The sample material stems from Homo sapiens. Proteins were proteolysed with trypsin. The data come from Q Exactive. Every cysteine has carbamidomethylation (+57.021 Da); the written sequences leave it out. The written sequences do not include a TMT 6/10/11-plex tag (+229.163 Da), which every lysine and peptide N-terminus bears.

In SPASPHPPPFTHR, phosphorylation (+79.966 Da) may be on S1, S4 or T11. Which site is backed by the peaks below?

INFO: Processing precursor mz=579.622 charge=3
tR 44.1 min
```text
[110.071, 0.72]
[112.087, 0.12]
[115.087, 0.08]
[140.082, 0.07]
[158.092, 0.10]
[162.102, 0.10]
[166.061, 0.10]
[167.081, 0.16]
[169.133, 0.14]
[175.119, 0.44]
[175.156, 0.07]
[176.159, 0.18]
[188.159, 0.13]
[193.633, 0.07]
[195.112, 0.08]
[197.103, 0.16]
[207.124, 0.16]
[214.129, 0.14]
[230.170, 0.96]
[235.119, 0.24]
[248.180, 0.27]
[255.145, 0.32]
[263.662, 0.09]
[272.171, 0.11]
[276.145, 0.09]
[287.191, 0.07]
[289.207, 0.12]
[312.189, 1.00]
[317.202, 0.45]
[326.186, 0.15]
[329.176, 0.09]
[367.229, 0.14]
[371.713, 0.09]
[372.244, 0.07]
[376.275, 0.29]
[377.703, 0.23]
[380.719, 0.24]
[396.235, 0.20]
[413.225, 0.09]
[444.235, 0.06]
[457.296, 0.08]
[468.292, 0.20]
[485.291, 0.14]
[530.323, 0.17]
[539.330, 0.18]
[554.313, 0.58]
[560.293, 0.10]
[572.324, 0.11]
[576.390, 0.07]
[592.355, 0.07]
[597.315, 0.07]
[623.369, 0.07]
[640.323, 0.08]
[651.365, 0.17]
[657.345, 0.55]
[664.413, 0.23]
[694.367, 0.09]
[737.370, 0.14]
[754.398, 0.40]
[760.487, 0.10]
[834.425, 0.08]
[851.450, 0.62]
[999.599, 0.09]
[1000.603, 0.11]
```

Placement on S4 fits b1 at 317.202 and b3 at 485.291; placement on S1 does not. Fits S4, not T11: y5 at 657.345, y6 at 754.398 and y7 at 851.450. The modification is placed on S4, which gives SPAS[Phospho]PHPPPFTHR.

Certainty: 0.99
Peak identities:
175.119,y1
413.225,y3
560.293,y4
657.345,y5
329.176,y5^2+
754.398,y6
377.703,y6^2+
851.450,y7
317.202,b1
485.291,b3
158.092,y1-17
640.323,y5-17
737.370,y6-17
834.425,y7-17
554.313,b4-98
651.365,b5-98
289.207,a1
457.296,a3
195.112,PP internal
207.124,PH-28 internal
235.119,PH internal
110.071,Imm-H
112.087,Imm-R-17
230.170,whole tag